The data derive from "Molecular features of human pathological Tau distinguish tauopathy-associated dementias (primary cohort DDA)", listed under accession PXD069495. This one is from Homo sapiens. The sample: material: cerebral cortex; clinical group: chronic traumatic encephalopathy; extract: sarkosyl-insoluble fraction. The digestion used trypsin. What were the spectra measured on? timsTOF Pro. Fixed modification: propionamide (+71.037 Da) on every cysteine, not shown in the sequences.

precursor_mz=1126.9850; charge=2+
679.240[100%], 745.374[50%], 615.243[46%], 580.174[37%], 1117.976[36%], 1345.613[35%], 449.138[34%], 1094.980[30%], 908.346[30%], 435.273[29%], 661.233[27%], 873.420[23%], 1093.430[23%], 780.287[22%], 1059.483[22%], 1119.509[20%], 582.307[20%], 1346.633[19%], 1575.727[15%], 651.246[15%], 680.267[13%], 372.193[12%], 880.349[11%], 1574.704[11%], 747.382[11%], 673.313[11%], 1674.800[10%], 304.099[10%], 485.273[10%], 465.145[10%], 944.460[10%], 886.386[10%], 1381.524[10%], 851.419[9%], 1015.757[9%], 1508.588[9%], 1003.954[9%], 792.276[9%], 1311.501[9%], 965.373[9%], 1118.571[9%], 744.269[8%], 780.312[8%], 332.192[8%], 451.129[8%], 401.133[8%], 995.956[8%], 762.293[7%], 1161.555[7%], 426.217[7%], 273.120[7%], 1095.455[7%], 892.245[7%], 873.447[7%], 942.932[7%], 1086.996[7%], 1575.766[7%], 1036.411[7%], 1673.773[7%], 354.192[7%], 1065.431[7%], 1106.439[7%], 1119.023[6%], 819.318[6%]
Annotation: 435.27 y3, 449.14 b4, 465.15 int(M(+15.99)GEM), 580.17 b5, 582.31 y4, 615.24 b6-CH4SO, 651.25 a6, 661.23 b6-H2O, 673.31 y11^2, 679.24 b6, 745.37 y5, 762.29 b7-H2O, 780.29 b7, 873.42 y6, 880.35 a8, 908.35 b8, 944.46 y7, 965.37 b9, 995.96 y17^2, 1059.48 y8, 1065.43 a10, 1093.43 b10, 1094.98 parent-CH4SO^2, 1117.98 parent-H2O^2, 1345.61 y11, 1508.59 b14, 1574.70 y13, 1673.77 y14
Top hit: DM(+15.99)GEMVTQGQTDAQYM(+15.99)FLR
Probability: 0.65
Close rivals: DMGEM(+15.99)VTQGQTDAQYM(+15.99)FLR 0.30
The peaks do not settle the modification site.
From protein: Spectrin beta chain, non-erythrocytic 1 (SPTBN1, Q01082) | Residues: 1123-1141 | Protein's organism: Homo sapiens